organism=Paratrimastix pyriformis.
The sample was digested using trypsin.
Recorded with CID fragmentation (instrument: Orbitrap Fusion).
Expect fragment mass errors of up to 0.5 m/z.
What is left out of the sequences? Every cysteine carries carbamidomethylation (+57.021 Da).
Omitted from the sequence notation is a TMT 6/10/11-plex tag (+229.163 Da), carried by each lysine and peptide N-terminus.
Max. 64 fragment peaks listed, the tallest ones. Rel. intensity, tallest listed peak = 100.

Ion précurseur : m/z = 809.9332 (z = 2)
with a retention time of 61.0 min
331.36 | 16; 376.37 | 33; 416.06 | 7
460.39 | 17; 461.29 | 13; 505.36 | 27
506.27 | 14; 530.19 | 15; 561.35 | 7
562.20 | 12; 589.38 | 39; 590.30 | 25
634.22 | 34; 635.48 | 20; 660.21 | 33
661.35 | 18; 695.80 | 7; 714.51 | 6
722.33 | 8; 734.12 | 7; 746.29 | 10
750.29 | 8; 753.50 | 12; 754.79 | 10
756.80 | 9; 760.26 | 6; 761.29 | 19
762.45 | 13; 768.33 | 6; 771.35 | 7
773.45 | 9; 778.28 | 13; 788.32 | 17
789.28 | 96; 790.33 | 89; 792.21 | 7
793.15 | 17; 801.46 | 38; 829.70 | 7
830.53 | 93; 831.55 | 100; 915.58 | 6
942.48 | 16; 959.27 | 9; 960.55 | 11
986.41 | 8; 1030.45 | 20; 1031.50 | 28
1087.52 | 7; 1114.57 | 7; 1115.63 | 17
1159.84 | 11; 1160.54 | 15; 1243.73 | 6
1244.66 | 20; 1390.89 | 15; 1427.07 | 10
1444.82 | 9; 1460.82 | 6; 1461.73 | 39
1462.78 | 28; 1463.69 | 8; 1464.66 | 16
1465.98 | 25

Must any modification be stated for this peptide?
None to report.

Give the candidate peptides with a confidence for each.
#1 TEEAEPVEEK	secure, 99%

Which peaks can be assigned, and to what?
789.28 [b5]; 830.53 [y5]; 589.38 [b3]; 634.22 [y3]; 376.37 [y1]; 660.21 [b4]; 505.36 [y2]; 1030.45 [y7]; 661.35 [b4 isotope]; 460.39 [b2]; 942.48 [y6-NH3]; 331.36 [b1]; 1159.84 [y8]; 561.35 [a3]; 771.35 [b5-H2O]; 416.06 [y5++]; 1114.57 [b8]; 1243.73 [b9]